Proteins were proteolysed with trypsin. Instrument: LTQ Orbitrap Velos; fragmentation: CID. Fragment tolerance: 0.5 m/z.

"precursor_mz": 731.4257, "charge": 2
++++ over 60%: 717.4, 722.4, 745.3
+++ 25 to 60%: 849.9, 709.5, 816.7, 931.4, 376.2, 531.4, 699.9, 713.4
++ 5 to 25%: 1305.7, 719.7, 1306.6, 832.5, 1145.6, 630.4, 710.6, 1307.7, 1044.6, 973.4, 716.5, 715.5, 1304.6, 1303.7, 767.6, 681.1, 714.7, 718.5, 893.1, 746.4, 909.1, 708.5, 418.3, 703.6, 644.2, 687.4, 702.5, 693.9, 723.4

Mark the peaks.
- y1+, 376.2
- y3+, 717.4
- y4+, 832.5
- y5+, 931.4
- y6+, 1044.6
- y7+, 1145.6
- b2+, 418.3
- b3+, 531.4
- b4+, 630.4
- b5+, 745.3
- b6+, 973.4
- precursor-H2O++, 722.4
- y3+ iso1, 718.5
- b5+ iso1, 746.4

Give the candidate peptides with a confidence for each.
1. (+229.16)-STIVDC(+125.05)LK(+229.16) 99%